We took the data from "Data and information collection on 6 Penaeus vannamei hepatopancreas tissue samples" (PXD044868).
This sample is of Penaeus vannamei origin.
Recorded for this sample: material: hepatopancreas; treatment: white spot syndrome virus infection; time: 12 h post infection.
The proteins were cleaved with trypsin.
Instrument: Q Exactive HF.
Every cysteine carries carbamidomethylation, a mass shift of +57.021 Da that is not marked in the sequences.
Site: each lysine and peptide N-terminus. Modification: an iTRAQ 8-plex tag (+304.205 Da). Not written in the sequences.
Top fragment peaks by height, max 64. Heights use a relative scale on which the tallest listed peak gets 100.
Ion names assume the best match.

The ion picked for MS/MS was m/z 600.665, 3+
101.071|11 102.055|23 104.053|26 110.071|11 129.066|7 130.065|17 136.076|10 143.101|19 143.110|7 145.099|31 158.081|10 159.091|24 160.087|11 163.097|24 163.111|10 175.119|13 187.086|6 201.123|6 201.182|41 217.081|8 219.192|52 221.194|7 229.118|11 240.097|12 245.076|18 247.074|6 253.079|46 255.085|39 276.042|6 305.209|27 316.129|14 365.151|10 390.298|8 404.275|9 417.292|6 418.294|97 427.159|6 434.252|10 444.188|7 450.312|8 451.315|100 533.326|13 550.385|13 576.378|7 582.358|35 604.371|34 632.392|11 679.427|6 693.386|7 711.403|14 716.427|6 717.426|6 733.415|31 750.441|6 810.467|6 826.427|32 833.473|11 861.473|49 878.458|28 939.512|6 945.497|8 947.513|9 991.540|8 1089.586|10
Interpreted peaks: 451.315 y(1), 582.358 y(2), 711.403 y(3), 826.427 y(4), 939.512 y(5), 418.294 b(1), 604.371 b(2), 733.415 b(3), 861.473 b(4), 1089.586 b(6), 693.386 y(3)-H2O, 390.298 a(1), 576.378 a(2), 201.123 internal ID-CO, 217.081 internal DE-CO, 229.118 internal ID, 245.076 internal DE, 316.129 internal WE, 444.188 internal WEQ, 101.071 imm. Q, 102.055 imm. E, 104.053 imm. M, 159.091 imm. W, 305.209 intact tag
Best candidate: IWEQIDEMK - 99%
Calculated mass: 1798.9749 Da
Intensity explained: 52%
Bonds covered: 8 of 8
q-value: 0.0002
Protein: Dynein heavy chain, cytoplasmic (C7M84_025389, A0A3R7PSP3)
Protein's organism: Penaeus vannamei
Precursor neutral mass: 1798.973 Da
Looks chimeric with: EVVMDIMEVK/3 at m/z 601.01, with 550.385 y(2), 632.392 b(3), 679.427 y(3), 810.467 y(4), 878.458 b(5), 991.540 b(6)